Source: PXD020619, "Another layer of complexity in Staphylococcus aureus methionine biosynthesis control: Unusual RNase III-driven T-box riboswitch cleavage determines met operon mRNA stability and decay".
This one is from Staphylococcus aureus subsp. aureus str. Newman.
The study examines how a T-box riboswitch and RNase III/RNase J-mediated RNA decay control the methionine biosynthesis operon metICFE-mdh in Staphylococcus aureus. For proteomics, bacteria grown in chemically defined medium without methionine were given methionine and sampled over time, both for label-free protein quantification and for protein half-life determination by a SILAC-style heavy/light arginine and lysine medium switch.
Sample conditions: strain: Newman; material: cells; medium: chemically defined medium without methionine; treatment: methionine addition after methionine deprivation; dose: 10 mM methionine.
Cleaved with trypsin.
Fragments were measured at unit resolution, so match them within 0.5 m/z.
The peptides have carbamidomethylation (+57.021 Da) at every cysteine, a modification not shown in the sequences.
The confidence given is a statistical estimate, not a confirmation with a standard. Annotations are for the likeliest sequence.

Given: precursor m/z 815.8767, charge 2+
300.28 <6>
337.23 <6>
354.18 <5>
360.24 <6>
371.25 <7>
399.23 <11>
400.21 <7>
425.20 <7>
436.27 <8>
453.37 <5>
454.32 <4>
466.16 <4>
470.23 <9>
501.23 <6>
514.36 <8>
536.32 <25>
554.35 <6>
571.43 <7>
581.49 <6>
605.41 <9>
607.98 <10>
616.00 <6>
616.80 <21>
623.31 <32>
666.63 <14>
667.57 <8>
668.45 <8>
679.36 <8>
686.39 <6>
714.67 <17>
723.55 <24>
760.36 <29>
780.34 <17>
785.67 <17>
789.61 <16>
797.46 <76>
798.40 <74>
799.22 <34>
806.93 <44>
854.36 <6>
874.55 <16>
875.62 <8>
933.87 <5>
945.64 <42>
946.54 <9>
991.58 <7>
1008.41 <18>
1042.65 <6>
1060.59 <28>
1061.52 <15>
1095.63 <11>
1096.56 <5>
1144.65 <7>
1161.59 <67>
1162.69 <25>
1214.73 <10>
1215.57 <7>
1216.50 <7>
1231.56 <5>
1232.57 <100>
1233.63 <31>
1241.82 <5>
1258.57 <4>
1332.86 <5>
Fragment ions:
536.32,y4+
623.31,y5+ +S
760.36,y6+ +H
874.55,y7+ +N
945.64,y8+ +A
1060.59,y9+ +D
1161.59,y10+ +T
581.49,y10++
1232.57,y11+ +A
616.80,y11++
666.63,y12++ +V
723.55,y13++ +N
780.34,y14++ +N
300.28,b3+ +ANN
399.23,b4+ +V
470.23,b5+ +A
571.43,b6+ +T
686.39,b7+ +D
1008.41,b10+ +ANH
1095.63,b11+ +S
1258.57,b12+ +Y
605.41,y5-H2O+
607.98,y11-H2O++
453.37,b5-NH3+
554.35,b6-NH3+
854.36,b9-NH3+
991.58,b10-NH3+
371.25,a4+
806.93,p-H2O++
875.62,y7+ 13C
946.54,y8+ 13C
1061.52,y9+ 13C
1096.56,b11+ 13C
1162.69,y10+ 13C
1233.63,y11+ 13C
Proposed sequence: ANNVATDANHSYTSR(+10), 99%
Modified residues: a heavy SILAC label on R15
Precursor mass error: +1.1 ppm
Cleavages seen: 12 of 14
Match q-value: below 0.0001
Source protein: UPF0478 protein SAV1739 (SAV1739, Q99TC5)
Protein positions: 146-160
Taxon: Staphylococcus aureus
Precursor neutral mass: 1629.739 Da
Order not fixed by the main ion series: T13-R15